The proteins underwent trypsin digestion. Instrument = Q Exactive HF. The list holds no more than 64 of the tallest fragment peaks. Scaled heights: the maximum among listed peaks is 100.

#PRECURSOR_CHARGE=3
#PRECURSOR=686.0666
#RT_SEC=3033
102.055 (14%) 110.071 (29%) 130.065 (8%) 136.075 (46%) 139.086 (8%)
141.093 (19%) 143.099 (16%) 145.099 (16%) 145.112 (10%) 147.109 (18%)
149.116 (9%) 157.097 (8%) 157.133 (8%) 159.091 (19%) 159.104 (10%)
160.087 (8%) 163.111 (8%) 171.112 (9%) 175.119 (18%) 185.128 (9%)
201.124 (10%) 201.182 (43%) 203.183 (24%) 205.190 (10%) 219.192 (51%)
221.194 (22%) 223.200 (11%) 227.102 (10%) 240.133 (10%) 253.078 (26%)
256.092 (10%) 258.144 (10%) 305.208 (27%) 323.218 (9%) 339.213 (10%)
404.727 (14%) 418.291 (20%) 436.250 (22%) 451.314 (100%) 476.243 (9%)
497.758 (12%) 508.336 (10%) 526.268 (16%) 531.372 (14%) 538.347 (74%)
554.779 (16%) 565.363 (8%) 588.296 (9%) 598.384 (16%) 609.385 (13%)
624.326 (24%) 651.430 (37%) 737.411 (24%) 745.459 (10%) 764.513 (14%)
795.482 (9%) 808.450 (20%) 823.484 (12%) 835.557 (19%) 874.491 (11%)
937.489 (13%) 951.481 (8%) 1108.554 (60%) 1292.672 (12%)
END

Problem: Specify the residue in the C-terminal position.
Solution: K, lysine.

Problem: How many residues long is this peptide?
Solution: It has 15 residues.

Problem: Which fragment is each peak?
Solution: y1 +K(itraq8) (451.314) | y2 +S (538.347) | y3 +I (651.430) | y4 +L (764.513) | y5 +A (835.557) | b3 +(itraq8)-GFD (624.326) | b4 +I (737.411) | b5 +A (808.450) | b6 +E (937.489) | b9 +GGG (1108.554) | b11 +IA (1292.672) | Imm-E (102.055)

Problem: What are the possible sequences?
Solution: (itraq8)-GFDIAEGGGIALISK(itraq8), probability 0.99